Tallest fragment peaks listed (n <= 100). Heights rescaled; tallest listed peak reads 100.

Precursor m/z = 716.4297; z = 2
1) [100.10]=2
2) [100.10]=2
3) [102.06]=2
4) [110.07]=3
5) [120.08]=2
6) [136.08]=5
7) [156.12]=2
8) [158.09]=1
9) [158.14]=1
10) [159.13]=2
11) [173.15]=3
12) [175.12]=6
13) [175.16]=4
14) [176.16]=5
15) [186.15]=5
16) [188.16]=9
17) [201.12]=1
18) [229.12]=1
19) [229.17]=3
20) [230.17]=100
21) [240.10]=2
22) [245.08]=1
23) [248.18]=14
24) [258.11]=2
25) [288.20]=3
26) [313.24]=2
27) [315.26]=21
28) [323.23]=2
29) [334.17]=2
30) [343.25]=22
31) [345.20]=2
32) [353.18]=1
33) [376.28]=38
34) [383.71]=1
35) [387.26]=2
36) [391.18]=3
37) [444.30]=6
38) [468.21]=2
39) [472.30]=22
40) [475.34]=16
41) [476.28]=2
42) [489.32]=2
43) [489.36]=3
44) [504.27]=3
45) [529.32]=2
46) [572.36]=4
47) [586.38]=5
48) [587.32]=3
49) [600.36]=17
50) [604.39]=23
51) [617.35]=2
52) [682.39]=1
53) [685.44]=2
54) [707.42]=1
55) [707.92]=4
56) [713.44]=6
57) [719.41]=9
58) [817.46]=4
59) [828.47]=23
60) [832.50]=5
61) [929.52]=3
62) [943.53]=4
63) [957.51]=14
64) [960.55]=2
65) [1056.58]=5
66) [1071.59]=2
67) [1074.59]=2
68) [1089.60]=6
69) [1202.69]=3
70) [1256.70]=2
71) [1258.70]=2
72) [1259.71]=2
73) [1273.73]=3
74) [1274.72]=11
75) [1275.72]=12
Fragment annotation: y1 at 376.28, y2 at 475.34, y3 at 604.39, y4 at 719.41, y5 at 832.50, y6 at 960.55, y7 at 1089.60, b1 at 343.25, b2 at 472.30, b3 at 600.36, b4 at 713.44, b5 at 828.47, b6 at 957.51, b7 at 1056.58, y3-H2O at 586.38, y6-NH3 at 943.53, y7-H2O at 1071.59, a1 at 315.26, a2 at 444.30, a3 at 572.36, a4 at 685.44, a6 at 929.52, precursor-H2O++ at 707.42, precursor-NH3++ at 707.92, int LD-CO at 201.12, int LD at 229.12, int EQ-H2O at 240.10, int DE at 245.08, int EQ at 258.11, immonium E at 102.06, cleaved tag at 230.17
Top hit: (+229.16)-IEQLDEVK(+229.16) (99%)
Mods: a TMT 6/10/11-plex tag on the N-terminus and a TMT 6/10/11-plex tag on K8
Elemental formula: C58[13C]8H112N12[15N]2O20
Calculated mass: 1430.8386 Da
Intensity explained: 72%
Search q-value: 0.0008
Order not fixed by the main ion series: none

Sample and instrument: Material from Mus musculus was analysed. Sample details: strain: C57BL/6 background; material: tibialis anterior muscle; health: mixed: healthy and Duchenne muscular dystrophy models; multiplexed genotypes: wild type, mdx, mdx52 (3 mice each); fraction: IEF fraction 28. The digestion used trypsin. Recorded with HCD fragmentation (instrument: Q Exactive).